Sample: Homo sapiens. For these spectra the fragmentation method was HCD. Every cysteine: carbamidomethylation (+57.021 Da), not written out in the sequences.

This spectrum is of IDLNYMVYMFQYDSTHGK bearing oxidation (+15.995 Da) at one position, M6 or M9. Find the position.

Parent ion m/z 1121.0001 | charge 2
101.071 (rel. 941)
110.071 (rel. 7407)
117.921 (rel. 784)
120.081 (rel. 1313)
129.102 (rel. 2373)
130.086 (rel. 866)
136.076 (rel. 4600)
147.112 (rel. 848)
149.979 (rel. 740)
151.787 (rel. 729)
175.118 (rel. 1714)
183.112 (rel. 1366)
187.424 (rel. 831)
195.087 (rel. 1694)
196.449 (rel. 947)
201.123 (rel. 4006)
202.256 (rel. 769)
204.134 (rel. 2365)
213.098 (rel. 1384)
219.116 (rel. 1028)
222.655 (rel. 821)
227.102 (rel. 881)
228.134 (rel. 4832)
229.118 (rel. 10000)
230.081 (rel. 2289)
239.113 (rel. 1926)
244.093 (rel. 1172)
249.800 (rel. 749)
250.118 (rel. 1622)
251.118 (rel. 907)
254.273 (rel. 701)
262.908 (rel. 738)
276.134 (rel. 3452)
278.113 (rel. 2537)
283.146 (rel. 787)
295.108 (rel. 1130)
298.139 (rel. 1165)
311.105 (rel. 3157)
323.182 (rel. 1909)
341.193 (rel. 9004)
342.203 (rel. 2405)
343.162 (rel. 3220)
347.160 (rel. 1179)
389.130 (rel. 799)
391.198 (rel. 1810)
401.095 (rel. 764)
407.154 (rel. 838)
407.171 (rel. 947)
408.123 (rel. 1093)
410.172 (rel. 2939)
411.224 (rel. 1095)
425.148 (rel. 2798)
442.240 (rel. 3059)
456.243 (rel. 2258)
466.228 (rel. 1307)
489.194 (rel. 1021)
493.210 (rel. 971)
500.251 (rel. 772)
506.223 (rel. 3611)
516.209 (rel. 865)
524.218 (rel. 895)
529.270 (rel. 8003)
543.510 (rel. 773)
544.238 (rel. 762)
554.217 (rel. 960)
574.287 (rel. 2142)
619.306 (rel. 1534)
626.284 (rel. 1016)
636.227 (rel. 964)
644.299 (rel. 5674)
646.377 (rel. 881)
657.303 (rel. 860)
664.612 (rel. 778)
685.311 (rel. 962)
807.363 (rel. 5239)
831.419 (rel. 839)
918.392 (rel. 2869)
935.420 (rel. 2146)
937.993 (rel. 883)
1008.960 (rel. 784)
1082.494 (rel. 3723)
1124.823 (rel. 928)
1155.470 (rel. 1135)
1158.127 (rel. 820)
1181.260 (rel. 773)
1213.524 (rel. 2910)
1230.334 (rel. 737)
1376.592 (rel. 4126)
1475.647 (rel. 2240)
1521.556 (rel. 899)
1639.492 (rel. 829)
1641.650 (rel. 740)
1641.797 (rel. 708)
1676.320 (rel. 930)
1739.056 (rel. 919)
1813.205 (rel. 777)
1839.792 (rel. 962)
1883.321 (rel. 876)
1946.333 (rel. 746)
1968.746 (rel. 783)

y10 at 1213.524, y11 at 1376.592 and y12 at 1475.647 will fit M6 but will not fit M9. The location is M6: IDLNYM[+15.9949]VYMFQYDSTHGK.

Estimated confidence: 99%
Labelled peaks:
- y1, 147.112
- y2, 204.134
- y3, 341.193
- y4, 442.240
- y5, 529.270
- y6, 644.299
- y7, 807.363
- y8, 935.420
- y9, 1082.494
- y10, 1213.524
- y11, 1376.592
- y12, 1475.647
- b2, 229.118
- b3, 342.203
- b4, 456.243
- b5, 619.306
- y1-H2O, 129.102
- y1-NH3, 130.086
- y3-H2O, 323.182
- y6-H2O, 626.284
- y8-NH3, 918.392
- a2, 201.123
- internal-HG, 195.087
- internal-LN, 228.134
- internal-TH, 239.113
- internal-NY-CO, 250.118
- internal-FQ, 276.134
- internal-NY, 278.113
- internal-YM, 295.108
- internal-YM[+15.9949], 311.105
- internal-DLN, 343.162
- internal-LNY, 391.198
- internal-QYD, 407.154
- internal-MFQ, 407.171
- internal-YM[+15.9949]V, 410.172
- internal-NYM[+15.9949], 425.148
- internal-DLNY, 506.223
- internal-NYM[+15.9949]V, 524.218
- Imm-Q, 101.071
- Imm-H, 110.071
- Imm-F, 120.081
- Imm-Y, 136.076